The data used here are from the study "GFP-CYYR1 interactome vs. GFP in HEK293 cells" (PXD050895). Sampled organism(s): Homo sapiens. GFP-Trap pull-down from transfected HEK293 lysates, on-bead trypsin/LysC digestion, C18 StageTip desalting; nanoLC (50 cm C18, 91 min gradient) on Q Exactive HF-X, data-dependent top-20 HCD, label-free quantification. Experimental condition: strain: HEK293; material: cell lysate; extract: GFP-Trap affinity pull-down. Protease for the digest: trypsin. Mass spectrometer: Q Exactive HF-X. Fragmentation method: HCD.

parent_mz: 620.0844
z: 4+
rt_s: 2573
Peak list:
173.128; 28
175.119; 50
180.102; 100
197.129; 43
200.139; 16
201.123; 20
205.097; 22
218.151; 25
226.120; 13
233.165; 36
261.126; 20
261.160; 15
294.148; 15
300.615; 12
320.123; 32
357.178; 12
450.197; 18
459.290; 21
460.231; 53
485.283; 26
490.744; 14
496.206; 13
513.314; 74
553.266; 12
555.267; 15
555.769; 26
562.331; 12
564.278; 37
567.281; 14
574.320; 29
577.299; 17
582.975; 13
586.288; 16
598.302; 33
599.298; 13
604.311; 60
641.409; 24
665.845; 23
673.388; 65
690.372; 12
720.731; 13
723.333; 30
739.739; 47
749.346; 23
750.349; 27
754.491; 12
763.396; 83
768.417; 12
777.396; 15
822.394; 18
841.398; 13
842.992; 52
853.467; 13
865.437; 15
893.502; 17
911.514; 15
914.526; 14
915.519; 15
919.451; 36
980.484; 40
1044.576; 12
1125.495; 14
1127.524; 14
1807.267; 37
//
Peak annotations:
175.119 y_1 +R
513.314 y_4 +PIQ
641.409 y_5 +K
754.491 y_6 +L
459.290 y_7++ +Y
842.992 y_14++
562.331 y_14+++
893.502 y_15++ +T
720.731 y_18+++ +PNY
739.739 y_19+++ +G
261.126 b_2 +IM[Oxidation]
768.417 b_20+++
197.129 b_2-CH4SO
Leading candidate: IM[Oxidation]GPNYTPGKKEDLYLKPIQR 90%
Mods: oxidation on M2
Elemental formula: C112H181N29O32S
Calculated monoisotopic mass: 2476.3148 Da
Precursor mass error: -2.5 ppm
Matched intensity: 24%
Cleavages seen: 9 of 20
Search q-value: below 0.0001